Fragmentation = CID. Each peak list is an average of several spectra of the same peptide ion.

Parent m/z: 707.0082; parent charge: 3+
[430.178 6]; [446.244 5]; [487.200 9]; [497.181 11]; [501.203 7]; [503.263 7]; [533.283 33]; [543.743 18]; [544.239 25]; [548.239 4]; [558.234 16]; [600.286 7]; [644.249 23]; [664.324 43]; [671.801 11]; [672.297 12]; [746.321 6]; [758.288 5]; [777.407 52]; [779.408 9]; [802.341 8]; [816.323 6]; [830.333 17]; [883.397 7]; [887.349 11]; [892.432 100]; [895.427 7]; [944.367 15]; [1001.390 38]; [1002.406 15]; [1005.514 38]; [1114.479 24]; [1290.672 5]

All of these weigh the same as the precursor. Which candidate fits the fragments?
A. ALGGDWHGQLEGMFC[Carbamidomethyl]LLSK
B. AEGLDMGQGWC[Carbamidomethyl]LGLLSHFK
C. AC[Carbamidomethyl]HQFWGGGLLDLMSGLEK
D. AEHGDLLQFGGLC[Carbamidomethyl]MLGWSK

The answer is C. Matched b and y ions per candidate: 2 for A, 1 for B, 16 for C and 0 for D.

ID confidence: 0.99
Annotation: 892.43 = y8, 777.41 = y7, 664.32 = y6, 1005.51 = y9, 1001.39 = b9, 533.28 = y5, 1114.48 = b10, 644.25 = b5, 830.33 = b6, 944.37 = b8, 1002.41 = b9 isotope, 672.30 = b12++ isotope, 887.35 = b7, 497.18 = b4, 671.80 = b12++, 802.34 = a6, 503.26 = y9++, 501.20 = b9++, 446.24 = y4